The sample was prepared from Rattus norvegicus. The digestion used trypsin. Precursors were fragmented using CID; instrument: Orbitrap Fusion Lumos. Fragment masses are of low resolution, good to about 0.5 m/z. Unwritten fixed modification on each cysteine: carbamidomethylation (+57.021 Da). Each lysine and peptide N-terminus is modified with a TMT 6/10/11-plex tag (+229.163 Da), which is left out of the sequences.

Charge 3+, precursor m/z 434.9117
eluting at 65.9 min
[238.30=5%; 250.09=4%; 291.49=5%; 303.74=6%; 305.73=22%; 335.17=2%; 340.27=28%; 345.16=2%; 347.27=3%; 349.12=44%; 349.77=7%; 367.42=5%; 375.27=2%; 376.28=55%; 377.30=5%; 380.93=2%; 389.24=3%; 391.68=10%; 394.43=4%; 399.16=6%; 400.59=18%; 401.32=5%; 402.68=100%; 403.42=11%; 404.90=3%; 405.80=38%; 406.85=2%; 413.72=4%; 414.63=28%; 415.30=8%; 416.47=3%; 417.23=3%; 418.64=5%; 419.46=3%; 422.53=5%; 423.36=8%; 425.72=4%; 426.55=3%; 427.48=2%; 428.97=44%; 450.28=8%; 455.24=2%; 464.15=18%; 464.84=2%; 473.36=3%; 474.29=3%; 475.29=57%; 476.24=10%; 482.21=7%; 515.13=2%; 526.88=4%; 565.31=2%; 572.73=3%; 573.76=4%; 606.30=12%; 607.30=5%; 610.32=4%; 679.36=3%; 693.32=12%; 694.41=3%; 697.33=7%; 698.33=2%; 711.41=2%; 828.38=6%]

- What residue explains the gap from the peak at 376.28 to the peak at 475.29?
  The peaks are 99.01 apart, matching valine (V) with residue mass 99.07.

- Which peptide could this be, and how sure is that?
  HDQSMVK
Assignment confidence: secure

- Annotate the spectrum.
  305.73  b3^2
340.27  b4-H2O^2
347.27  y4^2
349.12  b4^2
376.28  y1
377.30  y1 isotope
405.80  b5-H2O^2
414.63  b5^2
428.97  prec-H2O^3
464.15  b6^2 or b2-H2O
475.29  y2
476.24  y2 isotope
482.21  b2
606.30  y3
607.30  y3 isotope
610.32  b3
693.32  y4
694.41  y4 isotope
697.33  b4
698.33  b4 isotope
828.38  b5

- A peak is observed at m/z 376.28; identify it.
  Assignment for m/z 376.28: y1, i.e. the last residue (K), charge 1+.

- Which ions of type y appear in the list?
  y1, y2, y3 and y4.